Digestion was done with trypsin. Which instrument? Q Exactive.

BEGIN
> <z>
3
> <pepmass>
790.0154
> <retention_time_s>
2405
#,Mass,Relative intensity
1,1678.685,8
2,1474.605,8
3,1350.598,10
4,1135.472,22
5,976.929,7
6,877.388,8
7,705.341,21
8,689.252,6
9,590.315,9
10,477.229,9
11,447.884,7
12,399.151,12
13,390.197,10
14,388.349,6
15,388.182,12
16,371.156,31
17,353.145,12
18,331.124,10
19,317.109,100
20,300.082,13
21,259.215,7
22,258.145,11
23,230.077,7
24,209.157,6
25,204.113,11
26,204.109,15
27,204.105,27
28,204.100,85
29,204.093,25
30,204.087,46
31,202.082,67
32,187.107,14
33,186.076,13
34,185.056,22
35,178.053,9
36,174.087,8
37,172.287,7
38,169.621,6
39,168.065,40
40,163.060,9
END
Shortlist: {"SNDVEGETSVSKEEGDDISNEK": "good"}
Modifications: none | Monoisotopic mass: 2367.0198 Da | Precursor mass error: +1.9 ppm | Intensity explained: 49%
What each peak is: 174.087 = a2, 185.056 = b2-NH3, 187.107 = internal SV, 202.082 = b2, 230.077 = internal ND, 258.145 = y2-H2O, 300.082 = b3-NH3, 317.109 = b3, 331.124 = internal SNE, 390.197 = y3, 399.151 = b4-NH3, 477.229 = y4, 590.315 = y5, 705.341 = y6, 877.388 = y8, 976.929 = y18++, 1135.472 = y10, 1350.598 = y12, 1474.605 = b14-NH3